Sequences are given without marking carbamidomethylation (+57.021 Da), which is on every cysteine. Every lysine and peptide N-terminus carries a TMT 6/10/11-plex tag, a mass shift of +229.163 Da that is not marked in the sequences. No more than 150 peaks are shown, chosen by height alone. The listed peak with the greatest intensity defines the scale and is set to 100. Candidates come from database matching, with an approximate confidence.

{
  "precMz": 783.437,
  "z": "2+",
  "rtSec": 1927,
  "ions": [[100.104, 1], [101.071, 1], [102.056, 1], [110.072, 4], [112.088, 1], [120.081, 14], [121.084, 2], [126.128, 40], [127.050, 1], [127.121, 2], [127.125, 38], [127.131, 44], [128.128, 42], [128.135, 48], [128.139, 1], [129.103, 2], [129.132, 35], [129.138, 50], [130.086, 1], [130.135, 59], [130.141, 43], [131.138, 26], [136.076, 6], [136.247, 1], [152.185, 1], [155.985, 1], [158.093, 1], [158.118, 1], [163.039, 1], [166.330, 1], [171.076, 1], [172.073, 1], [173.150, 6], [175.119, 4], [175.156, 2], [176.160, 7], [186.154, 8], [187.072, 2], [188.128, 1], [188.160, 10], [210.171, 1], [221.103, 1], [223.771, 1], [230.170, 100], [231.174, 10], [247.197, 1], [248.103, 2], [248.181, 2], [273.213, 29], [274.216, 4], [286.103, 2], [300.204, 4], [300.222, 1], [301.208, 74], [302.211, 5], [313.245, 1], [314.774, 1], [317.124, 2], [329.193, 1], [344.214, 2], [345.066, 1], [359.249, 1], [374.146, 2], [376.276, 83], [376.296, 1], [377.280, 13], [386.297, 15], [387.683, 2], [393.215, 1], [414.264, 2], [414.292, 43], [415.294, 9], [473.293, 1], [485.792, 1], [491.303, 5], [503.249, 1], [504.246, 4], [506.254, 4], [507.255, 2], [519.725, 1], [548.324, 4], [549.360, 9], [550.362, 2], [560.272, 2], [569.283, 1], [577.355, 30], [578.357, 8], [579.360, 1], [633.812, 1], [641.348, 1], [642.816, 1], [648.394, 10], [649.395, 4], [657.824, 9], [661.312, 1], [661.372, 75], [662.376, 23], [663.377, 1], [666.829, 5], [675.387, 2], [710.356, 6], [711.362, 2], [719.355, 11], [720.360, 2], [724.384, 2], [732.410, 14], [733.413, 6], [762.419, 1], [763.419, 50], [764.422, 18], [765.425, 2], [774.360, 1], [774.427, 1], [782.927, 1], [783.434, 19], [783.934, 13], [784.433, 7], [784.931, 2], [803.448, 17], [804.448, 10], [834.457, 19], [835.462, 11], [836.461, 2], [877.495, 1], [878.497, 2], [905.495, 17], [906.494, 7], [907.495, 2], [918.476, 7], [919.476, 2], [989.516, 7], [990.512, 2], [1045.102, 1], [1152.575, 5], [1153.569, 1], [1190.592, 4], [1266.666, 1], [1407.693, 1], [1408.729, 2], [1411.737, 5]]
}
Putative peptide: ALYADAAP[Oxidation]GDK 90%
Mods: oxidation on P8; Monoisotopic mass: 1564.8503 Da; Explained intensity: 88%; Bonds covered: 10 of 10; Protein: Isoform 2 of Sarcalumenin (Srl, Q7TQ48-1); Position in protein: 54-64; Protein's organism: Mus musculus; Precursor neutral mass: 1564.859 Da
Annotated peaks: reporter ion 126.128 | reporter ion 127.121 | reporter ion 127.125 | reporter ion 127.131 | reporter ion 128.128 | reporter ion 128.135 | reporter ion 128.139 | reporter ion 129.132 | reporter ion 129.138 | reporter ion 130.135 | reporter ion 130.141 | reporter ion 131.138 | immonium Y 136.076 | internal P[Oxidation]G 171.076 | internal AD 187.072 | whole tag 230.170 | whole tag isotope 231.174 | a1 273.213 | a1 isotope 274.216 | internal P[Oxidation]GD 286.103 | b1 301.208 | b1 isotope 302.211 | y1-NH3 359.249 | y1 376.276 | y1 isotope 377.280 | a2 386.297 | b2 414.292 | b2 isotope 415.294 | y2-H2O 473.293 | y2 491.303 | y3 548.324 | a3 549.360 | a3 isotope 550.362 | b3 577.355 | b3 isotope 578.357 | b3 2nd isotope 579.360 | b4 648.394 | b4 isotope 649.395 | y4 661.372 | y4 isotope 662.376 | y4 2nd isotope 663.377 | y5 732.410 | y5 isotope 733.413 | b5 763.419 | b5 isotope 764.422 | b5 2nd isotope 765.425 | precursor-H2O++ 774.427 | precursor++ 783.434 | precursor++ isotope 783.934 | precursor++ 2nd isotope 784.433 | precursor++ 3rd isotope 784.931 | y6 803.448 | y6 isotope 804.448 | b6 834.457 | b6 isotope 835.462 | b6 2nd isotope 836.461 | a7 877.495 | b7 905.495 | b7 isotope 906.494 | b7 2nd isotope 907.495 | y7 918.476 | y7 isotope 919.476 | y8 989.516 | y8 isotope 990.512 | y9 1152.575 | y9 isotope 1153.569 | b10 1190.592

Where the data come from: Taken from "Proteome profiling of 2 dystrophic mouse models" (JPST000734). Source organism: Mus musculus. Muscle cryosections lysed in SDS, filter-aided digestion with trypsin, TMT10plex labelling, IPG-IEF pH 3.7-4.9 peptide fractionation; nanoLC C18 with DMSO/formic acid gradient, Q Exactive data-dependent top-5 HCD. The sample: strain: C57BL/6 background; material: tibialis anterior muscle; health: mixed: healthy and Duchenne muscular dystrophy models; time: 80 weeks of age; multiplexed genotypes: wild type, mdx, mdx52 (3 mice each); fraction: IEF fraction 32. enzyme=trypsin. How were the spectra acquired? On Q Exactive, using HCD.